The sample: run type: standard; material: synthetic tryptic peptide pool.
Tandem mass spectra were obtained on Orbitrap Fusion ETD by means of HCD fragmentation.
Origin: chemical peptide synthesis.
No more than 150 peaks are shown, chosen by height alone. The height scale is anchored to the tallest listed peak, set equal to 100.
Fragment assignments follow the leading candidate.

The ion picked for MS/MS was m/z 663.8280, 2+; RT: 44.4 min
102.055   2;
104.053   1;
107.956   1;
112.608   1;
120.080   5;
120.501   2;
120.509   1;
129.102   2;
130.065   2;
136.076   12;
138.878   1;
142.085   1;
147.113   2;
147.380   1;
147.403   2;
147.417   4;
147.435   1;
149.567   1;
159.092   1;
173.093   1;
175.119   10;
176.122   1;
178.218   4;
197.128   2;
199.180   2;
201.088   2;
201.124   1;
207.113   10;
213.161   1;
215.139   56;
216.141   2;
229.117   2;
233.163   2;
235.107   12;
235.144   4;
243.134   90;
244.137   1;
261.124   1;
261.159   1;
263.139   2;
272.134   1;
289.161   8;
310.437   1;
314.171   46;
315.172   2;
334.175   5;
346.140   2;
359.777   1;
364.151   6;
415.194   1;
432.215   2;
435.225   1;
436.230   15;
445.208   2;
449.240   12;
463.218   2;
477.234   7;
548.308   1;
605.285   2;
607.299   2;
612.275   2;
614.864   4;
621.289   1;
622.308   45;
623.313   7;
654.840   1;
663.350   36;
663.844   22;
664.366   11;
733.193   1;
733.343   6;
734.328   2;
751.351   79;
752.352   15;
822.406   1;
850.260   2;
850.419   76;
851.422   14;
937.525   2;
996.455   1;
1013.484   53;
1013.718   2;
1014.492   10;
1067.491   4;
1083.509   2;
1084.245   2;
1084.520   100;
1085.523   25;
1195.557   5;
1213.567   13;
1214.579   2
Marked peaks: y1 +R (175.12), y2 +N (289.16), y3 +F (436.23), y4 +W (622.31), y5 +E (751.35), y6 +V (850.42), y7 +Y (1013.48), y8 +A (1084.52), y9 +E (1213.57), b2 +LE (243.13), b3 +A (314.17), b4 +Y (477.23), y2-NH3 (272.13), y4-NH3 (605.29), y5-H2O (733.34), y5-NH3 (734.33), y7-NH3 (996.46), y8-NH3 (1067.49), y9-H2O (1195.56), a2 (215.14), a4 (449.24), internal EA-CO (173.09), internal EA (201.09), internal VE-CO (201.12), internal AY-CO (207.11), internal VE (229.12), internal AY (235.11), internal YV-CO (235.14), internal YV (263.14), internal AYV (334.18), internal EAY-H2O (346.14), internal EAY (364.15), internal VEW (415.19), internal EAYV (463.22), immonium E (102.06), immonium F (120.08), immonium Y (136.08), immonium W (159.09), y1 iso1 (176.12), a2 iso1 (216.14), b2 iso1 (244.14), b3 iso1 (315.17), y4 iso1 (623.31), y5 iso1 (752.35), y6 iso1 (851.42), y7 iso1 (1014.49), y8 iso1 (1085.52), y9 iso1 (1214.58)
Putative peptide: LEAYVEWFNR
P(correct): 0.99
Alternative assignments: none in contention
Formula: C63H87N15O17
Theoretical neutral mass: 1325.6404 Da
Matched intensity: 85%
Neutral mass: 1325.641 Da
Specificity: one end was not made by the enzyme
Order taken from the database: none